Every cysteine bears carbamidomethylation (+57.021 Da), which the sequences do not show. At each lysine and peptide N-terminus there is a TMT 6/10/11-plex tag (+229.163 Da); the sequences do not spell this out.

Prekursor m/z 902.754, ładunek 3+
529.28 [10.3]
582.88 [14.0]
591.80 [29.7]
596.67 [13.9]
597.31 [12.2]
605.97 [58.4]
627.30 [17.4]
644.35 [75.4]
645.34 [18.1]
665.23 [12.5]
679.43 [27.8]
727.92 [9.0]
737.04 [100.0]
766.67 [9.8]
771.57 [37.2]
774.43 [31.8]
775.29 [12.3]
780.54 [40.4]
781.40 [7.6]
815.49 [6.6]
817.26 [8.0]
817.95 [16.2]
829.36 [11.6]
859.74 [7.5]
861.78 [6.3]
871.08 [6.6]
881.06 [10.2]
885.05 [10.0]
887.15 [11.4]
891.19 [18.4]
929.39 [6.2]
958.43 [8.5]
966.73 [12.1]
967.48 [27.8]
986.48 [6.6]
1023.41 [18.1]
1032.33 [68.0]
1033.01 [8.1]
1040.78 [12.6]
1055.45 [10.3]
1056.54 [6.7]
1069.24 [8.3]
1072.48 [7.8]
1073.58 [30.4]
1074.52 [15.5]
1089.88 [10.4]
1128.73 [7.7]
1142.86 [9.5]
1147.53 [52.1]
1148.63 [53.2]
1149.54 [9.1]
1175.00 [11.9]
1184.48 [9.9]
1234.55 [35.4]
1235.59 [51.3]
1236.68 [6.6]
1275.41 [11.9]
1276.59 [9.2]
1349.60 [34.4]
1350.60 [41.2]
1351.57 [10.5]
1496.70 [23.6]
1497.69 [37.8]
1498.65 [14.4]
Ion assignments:
y5: 627.30
y6: 774.43
y9: 1147.53
y10: 1234.55
y11: 1349.60
y12: 1496.70
y13^2: 817.26
y20^2: 1032.33
y21^2: 1089.88
y23^2: 1175.00
b3: 529.28
b4: 644.35
b7: 815.49
b9: 929.39
b10: 986.48
b11: 1073.58
b12^2: 605.97
b13^2: 679.43
b14^2: 737.04
b15^2: 780.54
b16^2: 829.36
b19^2: 1040.78
b20^2: 1069.24
b21^2: 1142.86
b11-H2O: 1055.45
b14-H2O^2: 727.92
b15-H2O^2: 771.57
b22-NH3^2 or b22-H2O^2: 1184.48
b4+i: 645.34
y6+i: 775.29
b11+i: 1074.52
Best hit: EGLN[Deamidated]GGGGGGSHFDSPFEFGFTFR
Chance of being right: 0.98
Calculated monoisotopic mass: 2705.2349 Da
Backbone bonds with an ion: 16 of 23
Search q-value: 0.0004
From protein: DnaJ homolog subfamily B member 6 (DNAJB6, O75190)
Residues: 71-94
Observed mass: 2705.240 Da

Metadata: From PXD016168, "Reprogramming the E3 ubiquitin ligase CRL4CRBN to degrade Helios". The sample was taken from Homo sapiens. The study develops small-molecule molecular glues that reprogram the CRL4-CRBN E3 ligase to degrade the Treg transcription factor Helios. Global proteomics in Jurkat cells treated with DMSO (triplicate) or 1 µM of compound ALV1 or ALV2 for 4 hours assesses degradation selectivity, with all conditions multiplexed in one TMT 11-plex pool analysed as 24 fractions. The sample: run type: fraction series; strain: Jurkat; material: cells; health: T-cell acute lymphoblastic leukemia cell line; time: 4 hours; tmt channels: vehicle (DMSO) x3, ALV1 1 µM, ALV2 1 µM; fraction: 3. Digestion enzyme: trypsin. The mass spectrometer used was Orbitrap Fusion Lumos, with CID as the fragmentation method. Fragment m/z values are accurate only to about 0.5.